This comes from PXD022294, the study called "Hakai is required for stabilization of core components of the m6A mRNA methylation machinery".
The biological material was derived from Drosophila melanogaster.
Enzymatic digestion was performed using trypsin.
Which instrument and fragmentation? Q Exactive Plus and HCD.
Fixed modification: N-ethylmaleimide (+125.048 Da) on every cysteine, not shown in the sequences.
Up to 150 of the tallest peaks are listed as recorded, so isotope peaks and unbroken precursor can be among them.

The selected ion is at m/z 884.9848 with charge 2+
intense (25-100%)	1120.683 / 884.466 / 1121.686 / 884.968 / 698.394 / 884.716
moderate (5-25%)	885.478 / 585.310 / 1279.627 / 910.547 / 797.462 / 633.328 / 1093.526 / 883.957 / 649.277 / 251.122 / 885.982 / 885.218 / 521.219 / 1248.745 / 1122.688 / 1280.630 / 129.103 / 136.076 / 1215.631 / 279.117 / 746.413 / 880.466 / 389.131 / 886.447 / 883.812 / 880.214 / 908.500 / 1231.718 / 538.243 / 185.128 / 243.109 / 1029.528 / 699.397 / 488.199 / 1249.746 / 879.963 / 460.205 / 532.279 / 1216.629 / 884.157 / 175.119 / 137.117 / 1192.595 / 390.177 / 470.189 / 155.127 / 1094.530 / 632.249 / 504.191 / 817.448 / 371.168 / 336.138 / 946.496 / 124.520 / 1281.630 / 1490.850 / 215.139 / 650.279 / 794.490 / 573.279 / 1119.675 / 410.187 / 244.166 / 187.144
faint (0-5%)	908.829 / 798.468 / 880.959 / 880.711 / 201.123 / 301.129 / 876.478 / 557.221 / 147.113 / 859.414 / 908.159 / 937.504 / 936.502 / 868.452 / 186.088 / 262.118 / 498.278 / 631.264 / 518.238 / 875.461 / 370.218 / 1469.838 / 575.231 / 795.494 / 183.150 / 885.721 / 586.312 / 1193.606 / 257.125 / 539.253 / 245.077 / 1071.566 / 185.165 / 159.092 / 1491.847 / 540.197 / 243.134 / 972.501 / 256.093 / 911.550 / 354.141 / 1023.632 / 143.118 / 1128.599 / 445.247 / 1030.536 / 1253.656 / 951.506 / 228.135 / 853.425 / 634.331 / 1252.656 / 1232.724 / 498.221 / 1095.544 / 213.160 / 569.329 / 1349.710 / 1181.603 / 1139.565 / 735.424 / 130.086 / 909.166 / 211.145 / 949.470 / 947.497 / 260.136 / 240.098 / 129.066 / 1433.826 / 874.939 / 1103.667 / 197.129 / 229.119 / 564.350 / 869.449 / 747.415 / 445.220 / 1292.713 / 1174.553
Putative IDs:
1. MFGGQQPILVLSQNTK(+8.01) | firm
PTMs: a heavy SILAC label on K16
Theoretical neutral mass: 1767.9433 Da
Intensity explained: 40%
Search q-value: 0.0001
Ions assigned:
y1+ +K(+8.01): 155.127
y3+ +NT: 370.218
y4+ +Q: 498.278
y5+ +S: 585.310
y6+ +L: 698.394
y7+ +V: 797.462
y8+ +L: 910.547
y9+ +I: 1023.632
y10+ +P: 1120.683
y11+ +Q: 1248.745
y13+ +GQ: 1433.826
y14+ +G: 1490.850
b2+ +MF: 279.117
b3+ +G: 336.138
b5+ +GQ: 521.219
b6+ +Q: 649.277
b8+ +PI: 859.414
b9+ +L: 972.501
b10+ +V: 1071.566
y1-H2O+: 137.117
y10-NH3+: 1103.667
y11-NH3+: 1231.718
b5-NH3+: 504.191
b6-H2O+: 631.264
b6-NH3+: 632.249
a2+: 251.122
int(PI-CO): 183.150
int(LV-CO): 185.165
int(GQ): 186.088
int(LS): 201.123
int(PI): 211.145
int(LV): 213.160
int(QN): 243.109
int(QQ): 257.125
int(FGG): 262.118
int(GGQQ): 371.168
int(FGGQ): 390.177
y5+ M+1: 586.312
b6+ M+1: 650.279
y6+ M+1: 699.397
y7+ M+1: 798.468
y8+ M+1: 911.550
y10+ M+1: 1121.686
y10+ M+2: 1122.688
y11-NH3+ M+1: 1232.724
y11+ M+1: 1249.746
y14+ M+1: 1491.847